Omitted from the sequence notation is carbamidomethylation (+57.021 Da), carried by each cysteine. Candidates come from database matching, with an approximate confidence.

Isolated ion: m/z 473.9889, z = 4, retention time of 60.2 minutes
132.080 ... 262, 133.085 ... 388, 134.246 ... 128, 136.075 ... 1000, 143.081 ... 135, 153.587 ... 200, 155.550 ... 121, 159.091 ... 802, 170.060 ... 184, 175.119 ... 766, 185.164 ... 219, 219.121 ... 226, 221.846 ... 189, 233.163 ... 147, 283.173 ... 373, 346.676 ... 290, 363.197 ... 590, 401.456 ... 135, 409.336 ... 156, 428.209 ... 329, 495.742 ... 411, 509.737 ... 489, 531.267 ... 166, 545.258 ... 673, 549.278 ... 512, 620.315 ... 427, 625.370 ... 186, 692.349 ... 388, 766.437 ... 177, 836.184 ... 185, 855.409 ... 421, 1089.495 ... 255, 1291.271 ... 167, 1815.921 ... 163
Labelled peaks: y1 +R = 175.119, y3 +ST = 363.197, y4 +W = 549.278, y5 +A = 620.315, b6 = 692.349, b6^2 = 346.676, b7 +Y = 855.409, b7^2 = 428.209, b8^2 +Y = 509.737, b9 +A = 1089.495, b9^2 = 545.258, y4-H2O = 531.267, int. AA = 143.081, imm(Y) = 136.075, imm(W) = 159.091
Best match: SHRPVDYYALAAWSTR
Chance of being right: 0.99
PTMs: none
Intensity explained: 64%
Backbone bonds with an ion: 8 of 15
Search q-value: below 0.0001
Taxon: Nitrospira moscoviensis
Measured neutral mass: 1891.926 Da

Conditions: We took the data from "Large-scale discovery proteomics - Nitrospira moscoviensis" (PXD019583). Sample organism: Nitrospira moscoviensis. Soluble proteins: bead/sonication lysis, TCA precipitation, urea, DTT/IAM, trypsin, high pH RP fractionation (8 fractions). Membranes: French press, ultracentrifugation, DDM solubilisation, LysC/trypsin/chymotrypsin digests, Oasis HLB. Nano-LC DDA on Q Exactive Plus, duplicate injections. The sample: run type: fraction series; strain: M-1; genome: NZ_CP011801.1; material: cells; medium: NOB mineral salts medium with nitrite; setting: membrane bioreactor, steady state; extract: soluble protein fraction, high pH reversed-phase fractionated; fraction: high pH fraction 6. The protease here was trypsin.